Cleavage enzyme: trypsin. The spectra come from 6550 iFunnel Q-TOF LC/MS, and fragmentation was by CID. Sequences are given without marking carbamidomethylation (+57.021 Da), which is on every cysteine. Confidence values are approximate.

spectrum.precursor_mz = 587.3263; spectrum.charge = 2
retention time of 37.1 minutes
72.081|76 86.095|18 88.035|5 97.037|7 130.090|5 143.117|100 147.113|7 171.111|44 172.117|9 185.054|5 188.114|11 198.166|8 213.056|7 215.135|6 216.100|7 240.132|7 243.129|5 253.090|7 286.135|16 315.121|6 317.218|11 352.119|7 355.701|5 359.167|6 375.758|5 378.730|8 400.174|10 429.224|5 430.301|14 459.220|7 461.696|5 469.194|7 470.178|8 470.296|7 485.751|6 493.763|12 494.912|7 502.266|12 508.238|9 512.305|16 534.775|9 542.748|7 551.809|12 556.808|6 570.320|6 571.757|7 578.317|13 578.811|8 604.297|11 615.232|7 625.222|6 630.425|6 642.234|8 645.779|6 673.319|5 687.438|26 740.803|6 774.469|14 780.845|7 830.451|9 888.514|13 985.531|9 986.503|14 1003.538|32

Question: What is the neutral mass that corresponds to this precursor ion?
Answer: (m/z − 1.00728) × 2 = 1172.638 Da.

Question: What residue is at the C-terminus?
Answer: Lysine, written K.

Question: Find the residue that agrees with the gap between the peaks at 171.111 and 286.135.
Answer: The peaks are 115.024 apart, matching aspartate (D) with residue mass 115.027.

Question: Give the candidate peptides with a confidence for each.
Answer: AVDNSGTVIGIK
Probability: 99%

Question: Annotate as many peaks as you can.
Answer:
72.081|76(imm(V)) 86.095|18(imm(L/I)) 88.035|5(unassigned) 97.037|7(unassigned) 130.090|5(unassigned) 143.117|100(a2) 147.113|7(y1) 171.111|44(b2) 172.117|9(unassigned) 185.054|5(unassigned) 188.114|11(unassigned) 198.166|8(unassigned) 213.056|7(unassigned) 215.135|6(unassigned) 216.100|7(unassigned) 240.132|7(unassigned) 243.129|5(unassigned) 253.090|7(unassigned) 286.135|16(b3) 315.121|6(unassigned) 317.218|11(y3) 352.119|7(unassigned) 355.701|5(unassigned) 359.167|6(unassigned) 375.758|5(unassigned) 378.730|8(y8-18^2) 400.174|10(unassigned) 429.224|5(unassigned) 430.301|14(y4) 459.220|7(unassigned) 461.696|5(unassigned) 469.194|7(unassigned) 470.178|8(unassigned) 470.296|7(unassigned) 485.751|6(unassigned) 493.763|12(y10-17^2) 494.912|7(unassigned) 502.266|12(y10^2) 508.238|9(unassigned) 512.305|16(unassigned) 534.775|9(unassigned) 542.748|7(unassigned) 551.809|12(y11^2) 556.808|6(unassigned) 570.320|6(unassigned) 571.757|7(unassigned) 578.317|13(p-18^2) 578.811|8(p-17^2) 604.297|11(unassigned) 615.232|7(unassigned) 625.222|6(unassigned) 630.425|6(y6) 642.234|8(unassigned) 645.779|6(unassigned) 673.319|5(unassigned) 687.438|26(y7) 740.803|6(unassigned) 774.469|14(y8) 780.845|7(unassigned) 830.451|9(unassigned) 888.514|13(y9) 985.531|9(y10-18) 986.503|14(y10-17) 1003.538|32(y10)

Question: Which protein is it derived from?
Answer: Proteasome subunit alpha type (L484_013680, W9QQK4, Morus notabilis), residues 30 to 41.

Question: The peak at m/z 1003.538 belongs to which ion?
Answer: m/z: 1003.538 | Ion: y10 | Description: the last 10 residues (DNSGTVIGIK), charge 1+

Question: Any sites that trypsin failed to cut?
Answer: No site was missed.

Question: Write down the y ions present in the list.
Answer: y1, y3, y4, y6, y7, y8, y9, y10 and y11.